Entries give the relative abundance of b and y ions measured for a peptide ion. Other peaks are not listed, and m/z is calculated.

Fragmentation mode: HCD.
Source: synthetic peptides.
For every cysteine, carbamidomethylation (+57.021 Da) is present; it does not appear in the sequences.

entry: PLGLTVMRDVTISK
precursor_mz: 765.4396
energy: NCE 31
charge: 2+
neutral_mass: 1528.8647
mz_array: [147.113, 211.144, 234.145, 268.166, 347.229, 381.250, 448.277, 482.297, 492.271, 541.805, 547.345, 581.366, 592.329, 648.871, 660.371, 692.387, 716.913, 818.473, 949.514, 983.534, 1048.582, 1082.603, 1149.630, 1183.650, 1262.714, 1296.734, 1319.735, 1383.766, 1432.819]
intensity_array: [41, 27, 100, 42, 17, 14, 18, 4, 9, 9, 16, 3, 32, 8, 36, 7, 27, 10, 22, 28, 20, 14, 53, 33, 11, 43, 48, 13, 10]
ann: ["y1", "b2", "y2", "b3", "y3", "b4", "y4", "b5", "b9 2+", "b10 2+", "y5", "b6", "b11 2+", "b12 2+", "y12 2+", "b13 2+", "y13 2+", "y7", "y8", "b9", "y9", "b10", "y10", "b11", "y11", "b12", "y12", "b13", "y13"]

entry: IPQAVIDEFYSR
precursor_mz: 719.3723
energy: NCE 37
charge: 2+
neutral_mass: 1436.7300
mz_array: [175.119, 211.144, 262.151, 339.203, 410.240, 425.214, 509.308, 572.283, 662.830, 701.325, 816.352, 929.436, 1028.505, 1099.542, 1227.600, 1324.653]
intensity_array: [18, 11, 7, 7, 14, 9, 6, 28, 6, 69, 52, 77, 55, 100, 31, 8]
ann: ["y1", "b2", "y2", "b3", "b4", "y3", "b5", "y4", "y11 2+", "y5", "y6", "y7", "y8", "y9", "y10", "y11"]

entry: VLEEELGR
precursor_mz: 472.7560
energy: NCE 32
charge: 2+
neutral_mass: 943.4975
mz_array: [175.119, 213.160, 232.140, 342.202, 345.224, 423.222, 474.267, 603.310, 732.352, 845.436]
intensity_array: [4, 29, 11, 2, 13, 2, 15, 34, 100, 22]
ann: ["y1", "b2", "y2", "b3", "y3", "y7 2+", "y4", "y5", "y6", "y7"]

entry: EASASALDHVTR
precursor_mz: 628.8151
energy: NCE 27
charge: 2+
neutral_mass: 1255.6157
mz_array: [175.119, 201.087, 276.167, 288.119, 359.156, 370.706, 375.235, 406.225, 446.188, 449.741, 485.259, 512.294, 517.225, 528.775, 564.294, 627.321, 740.405, 745.336, 811.442, 882.395, 898.474, 969.511, 981.464, 1056.543, 1082.511]
intensity_array: [12, 23, 17, 21, 9, 4, 12, 7, 5, 24, 23, 39, 6, 86, 32, 65, 59, 4, 60, 5, 100, 29, 8, 40, 7]
ann: ["y1", "b2", "y2", "b3", "b4", "y6 2+", "y3", "y7 2+", "b5", "y8 2+", "y9 2+", "y4", "b6", "y10 2+", "y11 2+", "y5", "y6", "b8", "y7", "b9", "y8", "y9", "b10", "y10", "b11"]

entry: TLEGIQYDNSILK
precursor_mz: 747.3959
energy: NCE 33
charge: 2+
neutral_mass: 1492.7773
mz_array: [147.113, 215.139, 260.197, 344.182, 373.281, 401.203, 460.313, 490.756, 514.287, 574.356, 642.346, 689.383, 852.446, 980.505, 1093.589, 1121.511, 1150.610, 1279.653]
intensity_array: [35, 100, 40, 12, 9, 30, 14, 2, 7, 19, 2, 23, 44, 35, 7, 5, 28, 21]
ann: ["y1", "b2", "y2", "b3", "y3", "b4", "y4", "y8 2+", "b5", "y5", "b6", "y6", "y7", "y8", "y9", "b10", "y10", "y11"]

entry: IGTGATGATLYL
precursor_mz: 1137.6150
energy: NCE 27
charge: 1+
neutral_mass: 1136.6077
mz_array: [295.165, 400.219, 501.267, 558.288, 629.325, 637.356, 730.373, 738.403, 809.440, 843.457, 866.462, 967.509, 1006.520, 1024.531]
intensity_array: [12, 12, 19, 15, 42, 12, 67, 21, 6, 100, 4, 8, 62, 6]
ann: ["y2", "b5", "b6", "b7", "b8", "y6", "b9", "y7", "y8", "b10", "y9", "y10", "b11", "y11"]

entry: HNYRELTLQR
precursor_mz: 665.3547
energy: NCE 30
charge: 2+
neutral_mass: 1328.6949
mz_array: [175.119, 252.109, 303.178, 514.270, 517.309, 539.804, 571.274, 578.299, 630.393, 700.316, 759.436, 914.448, 1027.532, 1155.591]
intensity_array: [100, 41, 5, 9, 10, 20, 8, 37, 20, 8, 19, 7, 28, 49]
ann: ["y1", "b2", "y2", "b8 2+", "y4", "y8 2+", "b4", "b9 2+", "y5", "b5", "y6", "b7", "b8", "b9"]

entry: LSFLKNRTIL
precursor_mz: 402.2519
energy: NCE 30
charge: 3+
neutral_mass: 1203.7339
mz_array: [132.102, 201.123, 245.186, 348.192, 372.740, 429.282, 480.785, 502.335, 502.816, 537.327, 546.332, 616.378, 744.473, 857.557, 960.562]
intensity_array: [14, 9, 4, 7, 24, 32, 14, 6, 26, 8, 100, 53, 71, 38, 2]
ann: ["y1", "b2", "y2", "b3", "y6 2+", "y7 2+", "b8 2+", "y4", "y8 2+", "b9 2+", "y9 2+", "y5", "y6", "y7", "b8"]